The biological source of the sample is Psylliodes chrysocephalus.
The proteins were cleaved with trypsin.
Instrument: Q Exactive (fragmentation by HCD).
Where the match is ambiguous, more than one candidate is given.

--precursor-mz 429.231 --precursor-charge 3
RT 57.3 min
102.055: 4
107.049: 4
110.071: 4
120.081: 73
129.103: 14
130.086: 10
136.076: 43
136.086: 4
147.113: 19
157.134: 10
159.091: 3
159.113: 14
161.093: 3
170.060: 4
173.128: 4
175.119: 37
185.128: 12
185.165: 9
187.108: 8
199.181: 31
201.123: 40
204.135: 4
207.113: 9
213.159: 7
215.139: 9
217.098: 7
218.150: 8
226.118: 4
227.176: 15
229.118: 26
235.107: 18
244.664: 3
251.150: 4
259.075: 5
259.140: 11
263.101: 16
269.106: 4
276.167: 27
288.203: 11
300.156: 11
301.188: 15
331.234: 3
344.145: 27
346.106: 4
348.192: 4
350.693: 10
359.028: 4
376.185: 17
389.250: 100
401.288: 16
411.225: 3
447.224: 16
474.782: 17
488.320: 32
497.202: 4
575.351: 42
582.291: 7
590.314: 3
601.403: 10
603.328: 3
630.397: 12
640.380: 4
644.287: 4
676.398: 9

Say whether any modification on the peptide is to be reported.
The answer is no.

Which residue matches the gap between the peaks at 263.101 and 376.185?
The gap equals 113.084 and corresponds to leucine or isoleucine (L/I), which has a residue mass of 113.084.

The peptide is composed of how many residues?
Peptide length = 11 residues.

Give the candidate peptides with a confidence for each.
- FDIAYTSVLTR (prob. 99%)

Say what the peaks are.
120.08: immonium F; 136.08: immonium Y; 157.13: internal-IA-CO; 159.11: internal-SV-CO; 175.12: y1; 185.13: internal-IA; 185.17: internal-VL-CO; 187.11: internal-SV; 201.12: internal-DI-CO; 213.16: internal-VL; 215.14: internal-LT; 229.12: internal-DI; 235.11: a2; 244.66: y4²⁺; 259.14: y2-NH3; 263.10: b2; 276.17: y2; 300.16: internal-DIA; 348.19: a3; 376.19: b3; 389.25: y3; 411.23: y7-H2O²⁺; 447.22: b4; 488.32: y4; 575.35: y5; 676.40: y6

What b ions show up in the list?
b2, b3 and b4.

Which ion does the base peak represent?
mz=389.250; ion=y3; description=the last 3 residues (LTR), charge 1+

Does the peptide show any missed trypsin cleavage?
No, none.